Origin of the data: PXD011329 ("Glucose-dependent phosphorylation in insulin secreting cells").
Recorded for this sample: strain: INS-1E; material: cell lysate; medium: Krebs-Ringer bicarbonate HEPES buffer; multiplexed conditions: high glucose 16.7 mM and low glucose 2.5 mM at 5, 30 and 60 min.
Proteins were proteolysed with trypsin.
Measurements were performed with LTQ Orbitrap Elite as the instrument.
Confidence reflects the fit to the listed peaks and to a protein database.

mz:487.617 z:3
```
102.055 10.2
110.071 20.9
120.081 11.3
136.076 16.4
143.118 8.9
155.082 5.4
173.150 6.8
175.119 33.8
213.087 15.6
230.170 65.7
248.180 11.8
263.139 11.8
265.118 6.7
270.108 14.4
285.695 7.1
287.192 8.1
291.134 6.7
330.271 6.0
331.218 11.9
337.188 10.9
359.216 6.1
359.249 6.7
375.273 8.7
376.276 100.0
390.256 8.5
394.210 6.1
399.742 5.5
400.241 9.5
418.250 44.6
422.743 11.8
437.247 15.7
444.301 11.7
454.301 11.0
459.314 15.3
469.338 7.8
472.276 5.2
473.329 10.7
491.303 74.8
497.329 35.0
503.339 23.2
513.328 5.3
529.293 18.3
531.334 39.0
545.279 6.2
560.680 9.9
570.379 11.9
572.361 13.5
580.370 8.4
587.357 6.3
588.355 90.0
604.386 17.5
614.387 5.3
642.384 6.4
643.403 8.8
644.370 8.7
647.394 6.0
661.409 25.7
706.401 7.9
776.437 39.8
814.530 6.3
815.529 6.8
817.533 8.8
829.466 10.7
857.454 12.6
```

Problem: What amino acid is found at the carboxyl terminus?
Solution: Lysine (K)

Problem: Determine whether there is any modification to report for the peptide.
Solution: Yes, it is modified: acetylation on the N-terminus, a TMT 6/10/11-plex tag on K2 and a TMT 6/10/11-plex tag on K9.

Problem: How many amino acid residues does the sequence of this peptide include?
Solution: A total of 9 residues.

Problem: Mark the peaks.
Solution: 376.276 [y1], 491.303 [y2], 604.386 [y3], 661.409 [y4], 776.437 [y5], 857.454 [b6], 359.249 [y1-NH3], 587.357 [y3-NH3], 643.403 [y4-H2O], 829.466 [a6], 230.170 [tag ion]

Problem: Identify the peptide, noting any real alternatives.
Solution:
1) (ac)-DK(tmt)AVDGLDK(tmt) | confident

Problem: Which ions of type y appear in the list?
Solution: y1, y2, y3, y4 and y5.